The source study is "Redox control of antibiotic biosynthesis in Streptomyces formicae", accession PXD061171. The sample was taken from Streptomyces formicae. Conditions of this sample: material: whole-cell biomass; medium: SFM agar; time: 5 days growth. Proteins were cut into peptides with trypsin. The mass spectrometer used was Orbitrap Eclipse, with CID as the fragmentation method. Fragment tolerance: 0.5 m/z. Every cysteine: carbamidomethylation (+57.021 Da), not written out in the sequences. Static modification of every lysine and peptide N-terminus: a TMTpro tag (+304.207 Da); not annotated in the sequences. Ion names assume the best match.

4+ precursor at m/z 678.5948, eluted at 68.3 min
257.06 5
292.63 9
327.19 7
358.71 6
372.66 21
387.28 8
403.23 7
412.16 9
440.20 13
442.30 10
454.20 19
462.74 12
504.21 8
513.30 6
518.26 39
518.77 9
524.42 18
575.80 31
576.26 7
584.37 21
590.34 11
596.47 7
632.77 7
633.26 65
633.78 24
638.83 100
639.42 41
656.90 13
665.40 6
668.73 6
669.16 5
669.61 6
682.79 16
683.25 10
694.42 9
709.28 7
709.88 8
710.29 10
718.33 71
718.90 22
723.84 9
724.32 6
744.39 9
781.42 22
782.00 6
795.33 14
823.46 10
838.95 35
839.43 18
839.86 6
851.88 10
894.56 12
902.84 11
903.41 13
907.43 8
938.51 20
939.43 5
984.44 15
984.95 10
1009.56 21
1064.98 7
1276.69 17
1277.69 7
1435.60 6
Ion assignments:
387.28  y3 +LVR
524.42  y4 +H
694.42  y6 +GI
823.46  y7 +E
412.16  y7^2
938.51  y8 +D
1009.56  y9 +A
590.34  y11^2 +GL
1276.69  y12 +P
638.83  y12^2
723.84  y14^2 +VA
781.42  y15^2 +D
838.95  y16^2 +D
903.41  y17^2 +Q
984.44  y18^2 +Y
656.90  y18^3
1064.98  y19^2 +C
710.29  y19^3
442.30  b1 +H
513.30  b2 +A
584.37  b3 +A
292.63  b3^2
744.39  b4 +C
372.66  b4^2
907.43  b5 +Y
454.20  b5^2
518.26  b6^2 +Q
575.80  b7^2 +D
633.26  b8^2 +D
682.79  b9^2 +V
1435.60  b10 +A
718.33  b10^2
795.33  b12^2 +PG
851.88  b13^2 +L
665.40  y13-H2O^2
939.43  y8 M+1
1277.69  y12 M+1
Candidate: HAACYQDDVAPGLADEGIHLVR - near certain
Bonds covered: 18 of 21; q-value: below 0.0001; Source protein: Polyphosphate kinase (ppk, A0A291QBH5); Location: 185-206; Species: Streptomyces formicae; Neutral mass: 2710.350 Da; Residues whose order the peaks leave open: G17-I18, L20-R22